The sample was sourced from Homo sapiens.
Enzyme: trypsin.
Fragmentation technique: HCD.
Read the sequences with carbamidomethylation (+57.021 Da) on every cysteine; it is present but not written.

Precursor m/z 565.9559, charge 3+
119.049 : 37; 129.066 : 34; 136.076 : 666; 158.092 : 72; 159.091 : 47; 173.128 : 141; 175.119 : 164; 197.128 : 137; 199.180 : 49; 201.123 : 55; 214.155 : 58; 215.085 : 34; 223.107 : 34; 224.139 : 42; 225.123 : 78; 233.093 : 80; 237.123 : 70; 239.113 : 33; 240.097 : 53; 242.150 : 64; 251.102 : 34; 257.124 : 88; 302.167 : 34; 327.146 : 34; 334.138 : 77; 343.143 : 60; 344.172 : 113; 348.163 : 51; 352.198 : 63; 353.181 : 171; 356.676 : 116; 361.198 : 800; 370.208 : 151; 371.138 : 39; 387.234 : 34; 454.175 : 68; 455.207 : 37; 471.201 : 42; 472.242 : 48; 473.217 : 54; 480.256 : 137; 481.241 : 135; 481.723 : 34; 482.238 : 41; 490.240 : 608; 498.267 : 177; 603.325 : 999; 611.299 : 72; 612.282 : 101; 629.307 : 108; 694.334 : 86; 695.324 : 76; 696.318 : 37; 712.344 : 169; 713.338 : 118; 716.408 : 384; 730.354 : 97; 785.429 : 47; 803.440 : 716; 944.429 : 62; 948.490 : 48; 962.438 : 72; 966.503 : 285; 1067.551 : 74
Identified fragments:
- 136.076: Imm-Y
- 158.092: y1-NH3
- 159.091: Imm-W
- 173.128: internal SL-CO
- 175.119: y1
- 201.123: internal SL
- 214.155: a2
- 223.107: internal YS-CO
- 224.139: b2-H2O
- 225.123: b2-NH3
- 233.093: internal YS-H2O
- 242.150: b2
- 251.102: internal YS
- 257.124: internal QQ
- 302.167: y4++
- 344.172: y2-NH3
- 352.198: b3-H2O
- 353.181: b3-NH3
- 361.198: y2
- 370.208: b3
- 473.217: y3-NH3
- 480.256: b4-H2O
- 481.241: b4-NH3
- 490.240: y3
- 498.267: b4
- 603.325: y4
- 611.299: b5-H2O
- 612.282: b5-NH3
- 629.307: b5
- 712.344: b6-H2O
- 716.408: y5
- 730.354: b6
- 785.429: y6-H2O
- 803.440: y6
- 948.490: y7-H2O
- 962.438: b8-H2O
- 966.503: y7
- 1067.551: y8
Candidate: QLQQMTYSLIEWR - secure, 99%
Mods: none; Calculated mass: 1694.8450 Da; Source protein: Dedicator of cytokinesis protein 5 (DOCK5, Q9H7D0); Position in protein: 116-128; Protein's organism: Homo sapiens; Precursor neutral mass: 1694.846 Da